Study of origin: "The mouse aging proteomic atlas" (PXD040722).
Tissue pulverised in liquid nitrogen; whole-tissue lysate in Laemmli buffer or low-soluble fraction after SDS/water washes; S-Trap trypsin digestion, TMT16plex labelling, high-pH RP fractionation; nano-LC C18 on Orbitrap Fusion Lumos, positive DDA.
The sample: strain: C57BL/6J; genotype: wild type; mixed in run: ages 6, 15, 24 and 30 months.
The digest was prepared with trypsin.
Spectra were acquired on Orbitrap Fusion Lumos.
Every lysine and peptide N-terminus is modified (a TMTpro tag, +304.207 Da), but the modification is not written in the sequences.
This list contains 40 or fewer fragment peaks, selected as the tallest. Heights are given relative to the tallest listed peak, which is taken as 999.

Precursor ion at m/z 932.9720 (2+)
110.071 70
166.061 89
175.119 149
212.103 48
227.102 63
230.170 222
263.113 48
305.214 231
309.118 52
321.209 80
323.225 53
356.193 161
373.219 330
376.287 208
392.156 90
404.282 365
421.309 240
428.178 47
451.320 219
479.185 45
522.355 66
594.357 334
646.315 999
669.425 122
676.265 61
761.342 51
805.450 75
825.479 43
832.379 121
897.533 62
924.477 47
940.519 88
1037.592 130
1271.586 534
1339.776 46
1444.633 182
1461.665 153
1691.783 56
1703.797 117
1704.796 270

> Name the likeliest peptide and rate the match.
VW(+3.99)PNVEADGSEPTR (90%)

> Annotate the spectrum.
ion	m/z
y(1)	175.119
internal PN	212.103
internal EP	227.102
tag ion	305.214
y(3)-NH3	356.193
y(3)	373.219
a(1)	376.287
b(1)	404.282
b(2)	594.357
y(6)	646.315
y(7)	761.342
b(4)	805.450
y(8)	832.379
y(12)	1271.586
y(13)-NH3	1444.633
y(13)	1461.665